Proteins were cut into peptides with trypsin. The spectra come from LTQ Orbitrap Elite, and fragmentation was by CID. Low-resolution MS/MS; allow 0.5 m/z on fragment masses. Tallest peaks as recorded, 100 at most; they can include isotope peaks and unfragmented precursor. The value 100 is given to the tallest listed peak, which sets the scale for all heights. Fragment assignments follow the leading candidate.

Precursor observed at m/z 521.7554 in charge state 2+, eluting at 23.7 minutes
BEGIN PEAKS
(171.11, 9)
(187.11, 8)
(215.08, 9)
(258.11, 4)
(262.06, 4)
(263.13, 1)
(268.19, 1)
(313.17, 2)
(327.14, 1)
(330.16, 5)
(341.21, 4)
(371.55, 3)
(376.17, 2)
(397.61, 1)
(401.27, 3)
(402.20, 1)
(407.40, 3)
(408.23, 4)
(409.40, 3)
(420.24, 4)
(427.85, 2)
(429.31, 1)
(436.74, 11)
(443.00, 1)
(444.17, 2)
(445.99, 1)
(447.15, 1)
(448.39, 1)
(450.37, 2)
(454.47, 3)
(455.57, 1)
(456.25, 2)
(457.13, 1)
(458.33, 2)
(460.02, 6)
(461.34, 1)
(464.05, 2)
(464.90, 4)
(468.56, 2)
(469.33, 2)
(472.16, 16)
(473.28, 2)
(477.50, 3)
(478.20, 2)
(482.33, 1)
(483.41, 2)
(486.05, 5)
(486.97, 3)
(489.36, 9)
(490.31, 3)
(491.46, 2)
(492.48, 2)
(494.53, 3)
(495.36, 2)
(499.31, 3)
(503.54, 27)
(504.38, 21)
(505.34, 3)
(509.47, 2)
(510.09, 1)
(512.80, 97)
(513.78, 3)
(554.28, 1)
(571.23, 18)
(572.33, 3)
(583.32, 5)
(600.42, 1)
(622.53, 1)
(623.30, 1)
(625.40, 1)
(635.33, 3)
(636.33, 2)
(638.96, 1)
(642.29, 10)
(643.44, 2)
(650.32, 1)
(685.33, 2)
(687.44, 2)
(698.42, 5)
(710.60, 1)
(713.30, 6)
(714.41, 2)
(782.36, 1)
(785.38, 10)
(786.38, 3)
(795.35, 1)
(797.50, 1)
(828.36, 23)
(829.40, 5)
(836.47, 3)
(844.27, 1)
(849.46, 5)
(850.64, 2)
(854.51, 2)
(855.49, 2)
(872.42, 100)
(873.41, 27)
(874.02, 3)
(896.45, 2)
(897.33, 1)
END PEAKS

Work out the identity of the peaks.
420.24 = y4, 583.32 = y5, 698.42 = y6, 785.38 = y7, 872.42 = y8, 436.74 = y8++, 171.11 = b2, 258.11 = b3, 512.80 = parent-H2O++, 786.38 = y7 M+1, 873.41 = y8 M+1

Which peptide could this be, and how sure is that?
{"AVSSDYSSVK": "99%"}

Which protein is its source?
Peptidoglycan synthase FtsI (ftsI, A0A9X8RFE5), residues 740 to 749; number of other genes with the same peptide: 5.

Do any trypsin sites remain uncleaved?
Missed cleavages: none.

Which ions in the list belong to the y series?
y4, y5, y6, y7 and y8.